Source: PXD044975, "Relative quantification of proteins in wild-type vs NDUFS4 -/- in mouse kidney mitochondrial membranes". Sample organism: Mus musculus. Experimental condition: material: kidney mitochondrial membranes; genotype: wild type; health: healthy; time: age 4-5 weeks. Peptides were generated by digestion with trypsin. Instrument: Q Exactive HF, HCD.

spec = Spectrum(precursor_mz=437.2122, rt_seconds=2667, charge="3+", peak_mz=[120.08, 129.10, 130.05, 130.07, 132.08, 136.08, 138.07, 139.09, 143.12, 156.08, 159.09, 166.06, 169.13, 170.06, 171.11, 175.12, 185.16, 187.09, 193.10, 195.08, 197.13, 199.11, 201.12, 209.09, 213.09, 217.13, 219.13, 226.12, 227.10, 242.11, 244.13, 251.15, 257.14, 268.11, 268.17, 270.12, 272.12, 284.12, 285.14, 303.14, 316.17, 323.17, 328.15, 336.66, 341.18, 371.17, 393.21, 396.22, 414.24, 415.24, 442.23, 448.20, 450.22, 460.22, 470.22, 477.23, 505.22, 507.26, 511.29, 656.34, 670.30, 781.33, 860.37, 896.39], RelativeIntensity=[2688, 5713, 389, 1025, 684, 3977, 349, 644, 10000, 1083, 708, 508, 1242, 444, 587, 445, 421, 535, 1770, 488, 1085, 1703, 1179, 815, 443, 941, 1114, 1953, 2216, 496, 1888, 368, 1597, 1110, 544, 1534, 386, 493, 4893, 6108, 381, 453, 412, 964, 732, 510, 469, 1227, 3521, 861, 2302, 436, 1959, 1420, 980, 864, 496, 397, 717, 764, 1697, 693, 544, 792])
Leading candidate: GIKDPEGYFHF
Est. probability: 0.99
Not ruled out: none
Theoretical neutral mass: 1308.6139 Da | Precursor mass error: +0.7 ppm | Bonds covered: 6 of 10 | Protein match: Acyl-coenzyme A synthetase ACSM2, mitochondrial (Acsm2, Q8K0L3) | Residues: 449-459 | Organism: Mus musculus
Peak identities: 143.12 a2, 303.14 y2, 285.14 y2-H2O, 136.08 immonium Y, 414.24 b4, 120.08 immonium F, 227.10 internal PE, 450.22 y3, 244.13 internal KD, 199.11 b4-NH3 2+, 670.30 y5, 396.22 b4-H2O, 470.22 internal KDPE, 209.09 internal PE-H2O, 896.39 y7, 341.18 internal KDP, 511.29 b5, 781.33 y6-H2O, 171.11 b2, 505.22 internal GYFH, 284.12 internal PEG, 213.09 internal DP, 448.20 internal YFH